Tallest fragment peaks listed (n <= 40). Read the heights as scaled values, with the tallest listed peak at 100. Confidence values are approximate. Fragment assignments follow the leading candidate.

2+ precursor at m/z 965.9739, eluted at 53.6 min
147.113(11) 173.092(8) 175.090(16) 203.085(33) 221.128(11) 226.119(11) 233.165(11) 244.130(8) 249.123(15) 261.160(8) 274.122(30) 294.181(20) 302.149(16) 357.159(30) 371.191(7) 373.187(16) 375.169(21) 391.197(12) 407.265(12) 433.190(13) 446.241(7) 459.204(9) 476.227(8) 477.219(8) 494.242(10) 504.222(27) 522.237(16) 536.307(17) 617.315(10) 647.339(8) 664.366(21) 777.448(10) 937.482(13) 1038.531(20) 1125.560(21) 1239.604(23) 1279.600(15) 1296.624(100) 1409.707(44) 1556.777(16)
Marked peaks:
  147.113 y1
  294.181 y2
  407.265 y3
  536.307 y4
  664.366 y5
  777.448 y6
  937.482 y7
  1038.531 y8
  1125.560 y9
  1239.604 y10
  1296.624 y11
  1409.707 y12
  1556.777 y13
  203.085 b2
  274.122 b3
  375.169 b4
  522.237 b5
  647.339 y5-NH3
  1279.600 y11-NH3
  357.159 b4-H2O
  504.222 b5-H2O
  617.315 b6-H2O
  175.090 a2
  494.242 a5
  173.092 internal-AT
  221.128 internal-TF-CO
  226.119 internal-AAT-H2O
  233.165 internal-FI-CO
  244.130 internal-AAT
  249.123 internal-TF
  261.160 internal-FI
  371.191 internal-IQE
  391.197 internal-AATF
ID: MAATFIGNSTC(cam)IQELFK - 0.99
Mods: carbamidomethylation on C11
Formula: C85H135N21O26S2
Precursor mass error: +0.2 ppm
Cleavages seen: 15 of 16
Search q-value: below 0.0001
Order not shown by the fragments: M1-A2

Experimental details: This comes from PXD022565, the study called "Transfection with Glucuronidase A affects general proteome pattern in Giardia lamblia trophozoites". Biological source: Giardia duodenalis assemblage B. Sample details: strain: WBC6; material: trophozoites; genotype: wild type (untransfected); medium: modified TYI-S-33. The protease here was trypsin. Acquisition details: instrument Q Exactive HF, fragmentation HCD.